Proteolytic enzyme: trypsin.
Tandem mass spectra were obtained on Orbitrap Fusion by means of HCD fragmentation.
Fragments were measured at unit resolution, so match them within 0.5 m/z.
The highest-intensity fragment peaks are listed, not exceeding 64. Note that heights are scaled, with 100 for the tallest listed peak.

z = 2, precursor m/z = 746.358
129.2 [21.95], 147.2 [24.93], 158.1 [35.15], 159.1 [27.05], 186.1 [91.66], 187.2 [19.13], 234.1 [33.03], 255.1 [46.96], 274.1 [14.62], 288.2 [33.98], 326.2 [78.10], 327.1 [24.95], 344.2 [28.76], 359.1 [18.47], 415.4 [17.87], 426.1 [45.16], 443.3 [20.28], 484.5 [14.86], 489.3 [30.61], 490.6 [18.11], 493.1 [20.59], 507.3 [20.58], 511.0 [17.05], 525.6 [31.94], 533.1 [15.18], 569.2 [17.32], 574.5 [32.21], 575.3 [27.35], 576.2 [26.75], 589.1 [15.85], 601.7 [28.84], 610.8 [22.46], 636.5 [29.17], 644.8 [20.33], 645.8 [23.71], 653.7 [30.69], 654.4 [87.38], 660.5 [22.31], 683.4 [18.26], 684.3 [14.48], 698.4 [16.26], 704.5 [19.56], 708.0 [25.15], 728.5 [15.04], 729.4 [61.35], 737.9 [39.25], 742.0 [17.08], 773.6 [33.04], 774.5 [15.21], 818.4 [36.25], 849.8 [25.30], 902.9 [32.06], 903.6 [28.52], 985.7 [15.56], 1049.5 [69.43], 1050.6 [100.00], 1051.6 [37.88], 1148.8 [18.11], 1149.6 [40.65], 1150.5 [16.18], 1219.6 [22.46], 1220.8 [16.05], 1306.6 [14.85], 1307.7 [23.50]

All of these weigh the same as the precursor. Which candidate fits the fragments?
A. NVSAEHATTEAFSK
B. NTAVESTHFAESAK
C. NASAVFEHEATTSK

It is C, NASAVFEHEATTSK. Matched b and y fragment ions: 2 for A, 2 for B and 18 for C.

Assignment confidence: firm, 99%
Ion assignments:
129.2 y1-H2O
147.2 y1
158.1 a2
186.1 b2
234.1 y2
255.1 b3-H2O
326.2 b4-H2O
344.2 b4
415.4 a5
443.3 b5
507.3 y5
525.6 y9++
636.5 y6
653.7 y12++
773.6 y7
774.5 y7 13C
1049.5 y9
1148.8 y10
1219.6 y11
1220.8 y11 13C
1306.6 y12